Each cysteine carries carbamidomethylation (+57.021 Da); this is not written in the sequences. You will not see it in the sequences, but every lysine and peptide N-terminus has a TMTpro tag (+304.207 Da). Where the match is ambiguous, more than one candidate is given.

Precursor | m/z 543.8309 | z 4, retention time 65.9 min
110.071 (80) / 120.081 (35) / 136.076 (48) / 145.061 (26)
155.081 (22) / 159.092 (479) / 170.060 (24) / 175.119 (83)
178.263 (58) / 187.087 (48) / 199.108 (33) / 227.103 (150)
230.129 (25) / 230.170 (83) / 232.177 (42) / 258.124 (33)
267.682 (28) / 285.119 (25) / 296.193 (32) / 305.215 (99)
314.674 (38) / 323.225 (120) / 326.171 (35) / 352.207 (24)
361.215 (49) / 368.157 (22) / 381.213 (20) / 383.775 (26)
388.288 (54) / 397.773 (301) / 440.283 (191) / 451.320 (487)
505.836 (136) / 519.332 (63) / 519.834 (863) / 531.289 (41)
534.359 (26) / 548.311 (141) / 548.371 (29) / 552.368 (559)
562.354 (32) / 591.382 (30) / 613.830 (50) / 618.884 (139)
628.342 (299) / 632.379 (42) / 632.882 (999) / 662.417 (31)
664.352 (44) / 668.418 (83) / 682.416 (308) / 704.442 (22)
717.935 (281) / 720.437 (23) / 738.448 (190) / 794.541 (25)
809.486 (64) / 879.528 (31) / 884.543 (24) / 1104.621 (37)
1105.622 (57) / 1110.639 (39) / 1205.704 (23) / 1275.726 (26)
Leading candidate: GKPFPEVAWTK (near certain)
Modified residues: only the fixed ones; Theoretical neutral mass: 2171.2924 Da; Error: +0.9 ppm; Matched intensity: 67%; Cleavages seen: 7 of 10; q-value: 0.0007; Protein match: Titin (Ttn, A2ASS6); Residues: 20016-20026; Organism: Mus musculus
Assignments: y1 = 451.320, y2 = 552.368, y3 = 738.448, y4 = 809.486, b2 = 794.541, b2^2+ = 397.773, b4^2+ = 519.834, b6^2+ = 632.882, b7^2+ = 682.416, b8^2+ = 717.935, y2-18 = 534.359, y2-18^2+ = 267.682, y3-18 = 720.437, y3-17^2+ = 361.215, internal-PE-28 = 199.108, internal-PE = 227.103, internal-AW-28 = 230.129, internal-AW = 258.124, internal-PEV = 326.171, F immonium = 120.081, W immonium = 159.092, cleaved tag = 305.215

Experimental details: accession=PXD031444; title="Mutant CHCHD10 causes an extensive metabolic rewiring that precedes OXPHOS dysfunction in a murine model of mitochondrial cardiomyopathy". The biological source of the sample is Mus musculus. Sample conditions: material: heart. The enzyme used for digestion was trypsin. Setup: Orbitrap Fusion Lumos, HCD.